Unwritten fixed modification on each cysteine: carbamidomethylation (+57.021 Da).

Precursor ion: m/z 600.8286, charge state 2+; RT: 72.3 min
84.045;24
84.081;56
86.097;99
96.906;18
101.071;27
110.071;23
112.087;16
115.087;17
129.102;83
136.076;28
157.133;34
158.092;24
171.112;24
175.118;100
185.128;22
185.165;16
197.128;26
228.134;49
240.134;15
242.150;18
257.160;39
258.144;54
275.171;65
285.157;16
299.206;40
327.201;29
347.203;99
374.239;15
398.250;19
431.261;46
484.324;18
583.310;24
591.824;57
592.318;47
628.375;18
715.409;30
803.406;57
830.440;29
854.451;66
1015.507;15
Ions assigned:
| m/z | ion |
|---|---|
| 84.045 | Imm-Q-17 |
| 86.097 | Imm-L/I |
| 101.071 | a1 |
| 112.087 | Imm-R-17 |
| 158.092 | y1-17 |
| 175.118 | y1 |
| 242.150 | b2 |
| 347.203 | y3 |
| 398.250 | b3 |
| 591.824 | p-18^2 |
| 592.318 | p-17^2 |
| 803.406 | y7 |
| 854.451 | b7 |
Proposed peptide: QLRPMIDATR
Estimated confidence: 0.90
Could also be: n/a
Mods: none
Mass error: -1.5 ppm
Matched intensity: 43%
Cleavages seen: 4 of 9
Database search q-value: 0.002
Order taken from the database: Q1-L2, P4-D7, A8-T9

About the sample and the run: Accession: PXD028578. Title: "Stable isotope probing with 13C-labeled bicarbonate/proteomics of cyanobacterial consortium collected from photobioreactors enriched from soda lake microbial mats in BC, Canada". The sample under study is from Phormidium sp. OSCR. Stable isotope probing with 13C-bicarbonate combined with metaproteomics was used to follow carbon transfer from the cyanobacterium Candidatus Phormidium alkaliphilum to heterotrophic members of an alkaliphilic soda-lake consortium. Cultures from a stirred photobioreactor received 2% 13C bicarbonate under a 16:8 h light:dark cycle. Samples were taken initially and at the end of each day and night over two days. Conditions of this sample: material: cell pellet; treatment: 13C-bicarbonate (2% 13C); setting: stirred photobioreactor, 16:8 h light:dark. Proteins were proteolysed with trypsin. The mass spectrometer used was Q Exactive, with HCD as the fragmentation method.